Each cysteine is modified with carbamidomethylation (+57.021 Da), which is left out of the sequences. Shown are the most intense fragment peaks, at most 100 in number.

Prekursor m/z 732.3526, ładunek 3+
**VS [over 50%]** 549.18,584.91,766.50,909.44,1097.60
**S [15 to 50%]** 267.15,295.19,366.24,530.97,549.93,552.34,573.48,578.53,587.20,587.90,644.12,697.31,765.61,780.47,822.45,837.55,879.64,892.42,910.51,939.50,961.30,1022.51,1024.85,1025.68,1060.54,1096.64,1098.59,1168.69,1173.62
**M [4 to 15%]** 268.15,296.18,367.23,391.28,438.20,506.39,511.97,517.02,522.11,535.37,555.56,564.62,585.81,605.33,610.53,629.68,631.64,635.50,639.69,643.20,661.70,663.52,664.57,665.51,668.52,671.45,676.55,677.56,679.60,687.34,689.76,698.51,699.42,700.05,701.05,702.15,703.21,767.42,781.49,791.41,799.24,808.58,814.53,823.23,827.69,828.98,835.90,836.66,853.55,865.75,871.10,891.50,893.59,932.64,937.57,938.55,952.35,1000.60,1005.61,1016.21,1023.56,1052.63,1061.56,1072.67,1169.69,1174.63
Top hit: MSHVELSM[+15.9949]ELLEDLNYQK
Estimated confidence: strong
Chemical formula: C94H151N23O33S2; Matched intensity: 31%; Precursor neutral mass: 2194.036 Da
Explained peaks: 438.20 [y3]; 511.97 [y8++]; 530.97 [b9++]; 535.37 [y4-NH3]; 552.34 [y4]; 587.20 [b10++]; 644.12 [b11++]; 665.51 [y5]; 697.31 [b6]; 765.61 [b13++]; 780.47 [y6]; 781.49 [y6 isotope]; 822.45 [b14++]; 879.64 [b15++]; 891.50 [y7-H2O]; 892.42 [y7-NH3]; 893.59 [y7-NH3 isotope]; 909.44 [y7]; 910.51 [y7 isotope]; 1022.51 [y8]; 1023.56 [y8 isotope]; 1060.54 [b9]; 1061.56 [b9 isotope]; 1173.62 [b10]; 1174.63 [b10 isotope]

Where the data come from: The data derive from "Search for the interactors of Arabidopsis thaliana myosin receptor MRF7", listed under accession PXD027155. The biological source of the sample is Arabidopsis thaliana. Experimental condition: strain: Col-0; material: whole seedlings; genotype: overexpression of GFP-MRF7; treatment: GFP-Trap pull-down; time: 2 weeks; medium: half-strength MS agar; extract: GFP-Trap co-immunoprecipitate, in-gel trypsin digest. The digestion used trypsin. These are CID spectra acquired on LTQ Orbitrap Velos. Fragment m/z values are accurate only to about 0.5.